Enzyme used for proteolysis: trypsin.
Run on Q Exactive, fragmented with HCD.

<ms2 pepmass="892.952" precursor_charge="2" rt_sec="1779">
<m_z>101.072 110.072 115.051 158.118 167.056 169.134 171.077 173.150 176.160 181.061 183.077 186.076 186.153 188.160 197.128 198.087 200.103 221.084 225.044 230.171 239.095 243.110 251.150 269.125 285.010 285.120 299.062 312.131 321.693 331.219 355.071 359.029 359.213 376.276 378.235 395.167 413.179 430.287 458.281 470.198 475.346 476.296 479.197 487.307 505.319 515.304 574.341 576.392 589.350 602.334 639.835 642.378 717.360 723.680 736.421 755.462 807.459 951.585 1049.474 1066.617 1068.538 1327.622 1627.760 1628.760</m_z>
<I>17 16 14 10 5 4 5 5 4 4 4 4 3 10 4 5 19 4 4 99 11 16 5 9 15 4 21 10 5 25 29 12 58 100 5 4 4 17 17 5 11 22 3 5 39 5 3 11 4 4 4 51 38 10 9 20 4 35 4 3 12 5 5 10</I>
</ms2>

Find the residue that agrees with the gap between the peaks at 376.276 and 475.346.
The gap equals 99.070 and corresponds to valine (V), which has a residue mass of 99.068.

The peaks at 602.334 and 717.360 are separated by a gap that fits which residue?
Here the gap is 115.026, a match for aspartate (D) with its residue mass of 115.027.

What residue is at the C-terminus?
Residue: lysine (K).

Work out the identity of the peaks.
ion	m/z
cleaved tag	230.171
a1	331.219
b1	359.213
y1	376.276
a2	430.287
b2	458.281
y2	475.346
a3	487.307
b3	515.304
a4	574.341
y3	576.392
b4	602.334
b5	717.360
y4	736.421
y5	807.459
b8	1049.474
y7	1068.538
y10	1327.622

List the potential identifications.
(tmt)-EVGSDTC(cam)AC(cam)TVK(tmt) (99%)

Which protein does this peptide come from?
Titin (Ttn, A2ASS6), residues 7423 to 7434.

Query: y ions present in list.
y1, y2, y3, y4, y5, y7 and y10.